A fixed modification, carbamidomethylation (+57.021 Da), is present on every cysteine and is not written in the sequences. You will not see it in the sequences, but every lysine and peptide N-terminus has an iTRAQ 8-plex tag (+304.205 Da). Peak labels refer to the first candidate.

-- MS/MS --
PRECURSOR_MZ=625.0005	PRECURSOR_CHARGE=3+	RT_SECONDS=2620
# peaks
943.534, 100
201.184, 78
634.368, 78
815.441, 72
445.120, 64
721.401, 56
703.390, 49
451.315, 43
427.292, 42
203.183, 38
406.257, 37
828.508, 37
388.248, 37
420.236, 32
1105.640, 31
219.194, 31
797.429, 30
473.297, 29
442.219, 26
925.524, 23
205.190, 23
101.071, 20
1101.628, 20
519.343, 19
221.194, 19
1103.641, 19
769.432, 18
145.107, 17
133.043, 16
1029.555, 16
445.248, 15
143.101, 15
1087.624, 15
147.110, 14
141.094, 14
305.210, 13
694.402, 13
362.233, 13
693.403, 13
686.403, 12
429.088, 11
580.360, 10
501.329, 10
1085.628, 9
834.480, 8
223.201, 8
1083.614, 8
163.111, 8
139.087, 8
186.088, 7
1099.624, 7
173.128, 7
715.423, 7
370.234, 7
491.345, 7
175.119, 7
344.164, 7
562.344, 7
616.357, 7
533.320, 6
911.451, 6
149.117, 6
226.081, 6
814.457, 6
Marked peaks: 451.315: y1 +K, 580.360: y2 +E, 694.402: y3 +N, 911.451: y5 +GC, 406.257: b1 +T, 519.343: b2 +L, 634.368: b3 +D, 721.401: b4 +S, 834.480: b5 +L, 562.344: y2-18, 501.329: b2-18, 616.357: b3-18, 703.390: b4-18, 491.345: a2, 693.403: a4, 101.071: Q immonium, 133.043: C(cam) immonium, 305.210: intact tag
Likeliest peptide: TLDSLQGCNEK, probability 99%
Modified residues: only the fixed ones; Molecular formula: C64[13C]14H133N21[15N]2O27S; Precursor mass error: -4.0 ppm; Explained intensity: 29%; Cleavages seen: 9 of 10; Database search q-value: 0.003; Neutral mass: 1871.980 Da

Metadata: The biological source of the sample is Rattus rattus. The sample: material: INS-1E insulinoma cells; strain: INS-1E. Proteolytic enzyme: trypsin. Instrument = LTQ Orbitrap Velos; fragmentation = HCD.